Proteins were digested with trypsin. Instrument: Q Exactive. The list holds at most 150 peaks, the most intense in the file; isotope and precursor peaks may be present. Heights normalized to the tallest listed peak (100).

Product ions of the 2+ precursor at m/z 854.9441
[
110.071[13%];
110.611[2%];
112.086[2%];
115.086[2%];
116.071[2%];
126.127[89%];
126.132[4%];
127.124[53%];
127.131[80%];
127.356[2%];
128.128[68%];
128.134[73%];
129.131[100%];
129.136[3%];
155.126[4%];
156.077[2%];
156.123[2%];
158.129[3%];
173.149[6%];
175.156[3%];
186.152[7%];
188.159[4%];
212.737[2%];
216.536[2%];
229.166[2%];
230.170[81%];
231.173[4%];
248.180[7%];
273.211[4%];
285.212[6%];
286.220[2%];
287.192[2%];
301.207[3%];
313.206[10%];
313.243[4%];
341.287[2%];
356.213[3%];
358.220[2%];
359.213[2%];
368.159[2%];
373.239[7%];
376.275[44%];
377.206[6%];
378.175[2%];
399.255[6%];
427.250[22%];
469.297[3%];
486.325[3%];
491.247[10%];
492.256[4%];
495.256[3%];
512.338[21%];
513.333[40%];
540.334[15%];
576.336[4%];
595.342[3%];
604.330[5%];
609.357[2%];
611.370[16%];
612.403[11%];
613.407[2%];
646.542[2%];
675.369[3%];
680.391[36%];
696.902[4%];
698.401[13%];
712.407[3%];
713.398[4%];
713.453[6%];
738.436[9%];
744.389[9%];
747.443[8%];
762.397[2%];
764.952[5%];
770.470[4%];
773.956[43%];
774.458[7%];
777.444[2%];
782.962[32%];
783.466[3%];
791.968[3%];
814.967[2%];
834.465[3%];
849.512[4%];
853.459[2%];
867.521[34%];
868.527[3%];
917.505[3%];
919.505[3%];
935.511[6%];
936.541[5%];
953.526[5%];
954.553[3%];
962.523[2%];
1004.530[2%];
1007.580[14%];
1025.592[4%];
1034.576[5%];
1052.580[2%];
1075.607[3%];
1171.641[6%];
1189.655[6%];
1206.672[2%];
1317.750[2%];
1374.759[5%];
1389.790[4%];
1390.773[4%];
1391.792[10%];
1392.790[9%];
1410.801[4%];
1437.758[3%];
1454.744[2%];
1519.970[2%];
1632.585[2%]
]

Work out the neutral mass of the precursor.
1707.874 Da. Working: subtract the proton mass 1.00728 from the m/z, then multiply by 2.

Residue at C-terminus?
K, that is, lysine.

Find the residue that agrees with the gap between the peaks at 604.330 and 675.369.
Between the peaks lies a gap of 71.039, matching alanine (A), for which the residue mass is 71.037.

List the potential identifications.
[TMT6plex]-M[Oxidation]NIAS[Phospho]PGTVHK[TMT6plex] (prob. 0.99)

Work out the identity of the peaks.
imm(H): 110.071
reporter: 126.127
reporter: 126.132
reporter: 127.124
reporter: 127.131
reporter: 128.128
reporter: 128.134
reporter: 129.131
reporter: 129.136
whole tag: 230.170
whole tag M+1: 231.173
y1: 376.275
b1: 377.206
b2-CH4SO: 427.250
b2: 491.247
internal PGTVH: 492.256
y2: 513.333
b3-CH4SO: 540.334
a3: 576.336
b3: 604.330
b4-CH4SO: 611.370
y3: 612.403
y3 M+1: 613.407
b4: 675.369
y4: 713.453
b5-H3PO4: 744.389
y5: 770.470
y6-H2O: 849.512
y6: 867.521
y6 M+1: 868.527
y7-H3PO4: 936.541
y8-H3PO4: 1007.580

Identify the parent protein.
SNF-related serine/threonine-protein kinase (SNRK, Q9NRH2), residues 514 to 524.

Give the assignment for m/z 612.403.
m/z 612.403: y3, the last 3 residues (VHK), charge 1+.